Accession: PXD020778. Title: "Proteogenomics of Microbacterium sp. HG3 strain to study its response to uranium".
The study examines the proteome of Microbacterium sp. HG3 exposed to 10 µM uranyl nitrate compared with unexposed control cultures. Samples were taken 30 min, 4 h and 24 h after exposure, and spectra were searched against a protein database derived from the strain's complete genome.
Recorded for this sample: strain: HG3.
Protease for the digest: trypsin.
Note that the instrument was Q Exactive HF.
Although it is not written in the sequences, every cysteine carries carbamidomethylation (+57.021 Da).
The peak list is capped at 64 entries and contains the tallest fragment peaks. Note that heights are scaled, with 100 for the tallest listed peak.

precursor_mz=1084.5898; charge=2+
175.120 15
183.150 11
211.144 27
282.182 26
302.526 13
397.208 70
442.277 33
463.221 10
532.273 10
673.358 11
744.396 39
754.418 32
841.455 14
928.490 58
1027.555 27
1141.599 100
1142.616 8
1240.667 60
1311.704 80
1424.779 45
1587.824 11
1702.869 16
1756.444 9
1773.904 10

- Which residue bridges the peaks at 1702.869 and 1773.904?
  Taking the difference yields 71.035, in agreement with alanine (A), residue mass 71.037.

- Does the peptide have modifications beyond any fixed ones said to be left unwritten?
  Negative.

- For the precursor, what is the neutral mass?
  The value is 2167.165 Da, the product of (m/z − 1.00728) and 2.

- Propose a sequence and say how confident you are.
  LAPLADYLAVNVSSPNTPGLR [0.99]

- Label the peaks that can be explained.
  175.12: y1 | 183.15: int(PL-CO) | 211.14: int(PL) | 282.18: b3 | 397.21: int(PLAD) | 442.28: y4 | 463.22: int(LADY) | 673.36: int(PLADYL) | 744.40: b7 | 754.42: y7 | 841.46: y8 | 928.49: y9 | 1027.56: y10 | 1141.60: y11 | 1240.67: y12 | 1311.70: y13 | 1424.78: y14 | 1587.82: y15 | 1702.87: y16 | 1773.90: y17